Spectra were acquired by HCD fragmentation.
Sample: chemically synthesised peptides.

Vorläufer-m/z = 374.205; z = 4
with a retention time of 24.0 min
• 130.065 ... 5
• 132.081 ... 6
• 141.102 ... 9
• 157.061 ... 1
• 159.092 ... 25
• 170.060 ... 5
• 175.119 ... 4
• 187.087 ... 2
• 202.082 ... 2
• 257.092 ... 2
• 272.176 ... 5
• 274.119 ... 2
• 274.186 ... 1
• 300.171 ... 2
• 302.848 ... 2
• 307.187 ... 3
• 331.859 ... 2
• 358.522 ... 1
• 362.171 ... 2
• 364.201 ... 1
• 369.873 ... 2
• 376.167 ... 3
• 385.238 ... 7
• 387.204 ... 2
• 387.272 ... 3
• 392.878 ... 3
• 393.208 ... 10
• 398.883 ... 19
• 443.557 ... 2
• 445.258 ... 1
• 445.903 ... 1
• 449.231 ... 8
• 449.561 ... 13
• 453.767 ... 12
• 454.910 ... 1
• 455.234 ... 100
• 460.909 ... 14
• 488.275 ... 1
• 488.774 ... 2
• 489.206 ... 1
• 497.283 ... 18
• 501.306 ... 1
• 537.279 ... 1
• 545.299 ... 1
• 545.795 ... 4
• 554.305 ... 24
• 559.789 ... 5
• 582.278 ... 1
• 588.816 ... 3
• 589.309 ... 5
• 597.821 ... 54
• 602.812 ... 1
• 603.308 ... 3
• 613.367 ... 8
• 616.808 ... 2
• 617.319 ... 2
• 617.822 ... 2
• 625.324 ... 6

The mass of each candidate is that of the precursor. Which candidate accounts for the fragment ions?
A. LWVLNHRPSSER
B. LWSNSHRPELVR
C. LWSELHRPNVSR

Final answer: B, LWSNSHRPELVR. Matched b and y ions stand at 5 for A, 17 for B and 8 for C.

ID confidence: very high, 99%
Peak labels: [(159.09, "Imm-W"), (175.12, "y1"), (202.08, "internal SN"), (272.18, "a2"), (274.12, "internal WS"), (274.19, "y2"), (300.17, "b2"), (302.85, "y7³⁺"), (307.19, "y5²⁺"), (331.86, "y8³⁺"), (369.87, "y9³⁺"), (385.24, "y6²⁺"), (387.20, "b3"), (387.27, "y3"), (398.88, "y10³⁺"), (445.26, "y7-NH3²⁺"), (453.77, "y7²⁺"), (460.91, "y11³⁺"), (488.28, "y8-H2O²⁺"), (488.77, "y8-NH3²⁺"), (497.28, "y8²⁺"), (545.30, "y9-H2O²⁺"), (545.80, "y9-NH3²⁺"), (554.31, "y9²⁺"), (588.82, "y10-H2O²⁺"), (589.31, "y10-NH3²⁺"), (597.82, "y10²⁺"), (613.37, "y5")]